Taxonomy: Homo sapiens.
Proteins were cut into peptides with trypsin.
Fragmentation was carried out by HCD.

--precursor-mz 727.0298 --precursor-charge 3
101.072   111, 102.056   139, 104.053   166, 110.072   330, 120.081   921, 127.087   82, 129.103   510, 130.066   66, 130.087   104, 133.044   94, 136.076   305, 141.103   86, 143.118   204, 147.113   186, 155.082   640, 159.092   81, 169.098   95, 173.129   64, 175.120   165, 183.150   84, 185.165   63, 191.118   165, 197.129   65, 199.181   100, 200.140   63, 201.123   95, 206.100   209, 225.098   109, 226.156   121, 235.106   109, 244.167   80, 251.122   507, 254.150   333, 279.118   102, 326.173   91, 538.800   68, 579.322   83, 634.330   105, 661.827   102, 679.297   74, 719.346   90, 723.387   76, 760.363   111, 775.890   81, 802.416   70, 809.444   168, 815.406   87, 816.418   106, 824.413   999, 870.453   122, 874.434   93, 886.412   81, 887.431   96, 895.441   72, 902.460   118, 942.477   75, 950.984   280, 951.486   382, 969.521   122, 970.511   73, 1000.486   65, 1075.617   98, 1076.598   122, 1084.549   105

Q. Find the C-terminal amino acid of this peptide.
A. Residue: lysine (K).

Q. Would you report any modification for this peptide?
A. Negative.

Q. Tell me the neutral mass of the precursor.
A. 2178.068 Da, found by subtracting 1.00728 from the m/z and multiplying the difference by 3.

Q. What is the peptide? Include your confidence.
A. MFPGVPLDTHDVFQYREK [very strong]

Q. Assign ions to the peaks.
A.
y1	147.113
y5	723.387
y6	870.453
y7	969.521
y8	1084.549
y10^2	661.827
y11^2	719.346
y12^2	775.890
y13^2	824.413
y15^2	902.460
y16^2	950.984
y16^3	634.330
b2	279.118
y1-H2O	129.103
y1-NH3	130.087
y13-H2O^2	815.406
y16-NH3^2	942.477
a2	251.122
int PG-CO	127.087
int PG	155.082
int VP	197.129
int PGV	254.150
int PLD	326.173
imm. Q	101.072
imm. E	102.056
imm. M	104.053
imm. H	110.072
imm. F	120.081
imm. Y	136.076
y16^2+i	951.486